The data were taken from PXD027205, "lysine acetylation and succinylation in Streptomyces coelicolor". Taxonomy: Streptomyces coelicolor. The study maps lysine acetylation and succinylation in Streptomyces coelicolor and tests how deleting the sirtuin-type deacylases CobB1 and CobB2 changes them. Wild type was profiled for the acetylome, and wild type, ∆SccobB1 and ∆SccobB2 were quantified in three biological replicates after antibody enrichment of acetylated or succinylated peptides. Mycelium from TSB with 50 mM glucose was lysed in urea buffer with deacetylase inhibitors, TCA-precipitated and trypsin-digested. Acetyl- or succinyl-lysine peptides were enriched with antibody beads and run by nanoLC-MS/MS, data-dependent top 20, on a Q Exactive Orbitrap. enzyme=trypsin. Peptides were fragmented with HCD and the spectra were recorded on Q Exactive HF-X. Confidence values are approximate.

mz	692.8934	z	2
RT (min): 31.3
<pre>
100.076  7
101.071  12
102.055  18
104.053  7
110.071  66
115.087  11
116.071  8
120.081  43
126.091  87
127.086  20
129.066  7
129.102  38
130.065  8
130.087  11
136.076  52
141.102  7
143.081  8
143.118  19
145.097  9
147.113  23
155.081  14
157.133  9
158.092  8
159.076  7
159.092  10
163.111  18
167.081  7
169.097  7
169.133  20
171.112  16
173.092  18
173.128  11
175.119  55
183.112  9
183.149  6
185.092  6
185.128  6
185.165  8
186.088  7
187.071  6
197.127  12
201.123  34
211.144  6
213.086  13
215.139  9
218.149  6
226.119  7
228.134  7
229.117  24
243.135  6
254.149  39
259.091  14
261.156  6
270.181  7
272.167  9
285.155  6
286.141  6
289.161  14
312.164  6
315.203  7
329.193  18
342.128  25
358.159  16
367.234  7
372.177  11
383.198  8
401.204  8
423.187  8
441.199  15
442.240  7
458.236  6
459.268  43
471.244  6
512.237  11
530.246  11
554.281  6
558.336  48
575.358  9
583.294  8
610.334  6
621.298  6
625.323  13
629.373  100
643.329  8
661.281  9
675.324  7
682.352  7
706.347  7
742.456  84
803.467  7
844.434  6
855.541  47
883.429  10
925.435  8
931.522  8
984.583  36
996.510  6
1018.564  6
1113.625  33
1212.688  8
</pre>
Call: ATVEELLAVK(+42.01)NR
Confidence: 0.99
Also possible: none in contention
PTMs: acetylation on K10
Intensity explained: 47%
Backbone bonds with an ion: 10 of 11
Taxon: Streptomyces coelicolor
Residues the ladder does not order: A1-T2
Labelled peaks:
102.055: Imm-E
126.091: Imm-K(ac)-NH3
143.118: Imm-K(ac)
145.097: a2
155.081: b2-H2O
158.092: y1-NH3
173.092: b2
175.119: y1
254.149: b3-H2O
289.161: y2
358.159: int VEE
372.177: int EEL
401.204: b4
442.240: y3-NH3
459.268: y3
471.244: int VEEL
512.237: b5-H2O
530.246: b5
558.336: y4
625.323: b6-H2O
629.373: y5
643.329: b6
742.456: y6
855.541: y7
984.583: y8
1113.625: y9
1212.688: y10